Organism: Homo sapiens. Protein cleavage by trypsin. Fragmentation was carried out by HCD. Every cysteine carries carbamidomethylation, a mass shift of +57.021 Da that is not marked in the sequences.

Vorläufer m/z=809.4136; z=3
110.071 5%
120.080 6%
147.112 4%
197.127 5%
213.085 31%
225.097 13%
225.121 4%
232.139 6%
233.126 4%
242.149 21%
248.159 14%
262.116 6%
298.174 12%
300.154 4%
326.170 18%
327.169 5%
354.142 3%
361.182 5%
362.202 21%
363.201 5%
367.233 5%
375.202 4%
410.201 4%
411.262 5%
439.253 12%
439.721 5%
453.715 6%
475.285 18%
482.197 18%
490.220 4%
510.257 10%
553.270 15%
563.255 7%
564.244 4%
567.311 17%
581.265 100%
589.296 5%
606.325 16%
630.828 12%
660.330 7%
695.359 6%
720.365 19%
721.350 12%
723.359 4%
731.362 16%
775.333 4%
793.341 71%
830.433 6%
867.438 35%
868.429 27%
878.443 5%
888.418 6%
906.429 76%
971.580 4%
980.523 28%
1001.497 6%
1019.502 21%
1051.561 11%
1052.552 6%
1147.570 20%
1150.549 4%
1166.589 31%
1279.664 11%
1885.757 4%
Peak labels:
  147.112 y1
  248.159 y2
  362.202 y3
  475.285 y4
  606.325 y5
  720.365 y6
  867.438 y7
  980.523 y8
  1051.561 y9
  1166.589 y10
  1279.664 y11
  225.097 b2
  354.142 b3
  482.197 b4
  581.265 b5
  793.341 b7
  906.429 b8
  453.715 b8²⁺
  1019.502 b9
  510.257 b9²⁺
  1147.570 b10
  630.828 b11²⁺
  589.296 y5-NH3
  695.359 y12-H2O²⁺
  563.255 b5-H2O
  564.244 b5-NH3
  775.333 b7-H2O
  888.418 b8-H2O
  1001.497 b9-H2O
  553.270 a5
  197.127 VP internal
  213.085 PD internal
  242.149 LQ internal
  262.116 FN internal
  300.154 LN(+0.98)A internal
  326.170 PDI internal
  375.202 IFN internal
  439.253 PDIL internal
  567.311 PDILQ internal
  110.071 immonium H
  120.080 immonium F
ID: HSEQVPDILQLN(+0.98)AIFNMLNTK
Conf.: high
Formula: C107H172N28O34S | Monoisotopic mass: 2425.2311 Da | Precursor error: -5.0 ppm | Backbone bonds with an ion: 18 of 20 | Measured neutral mass: 2425.219 Da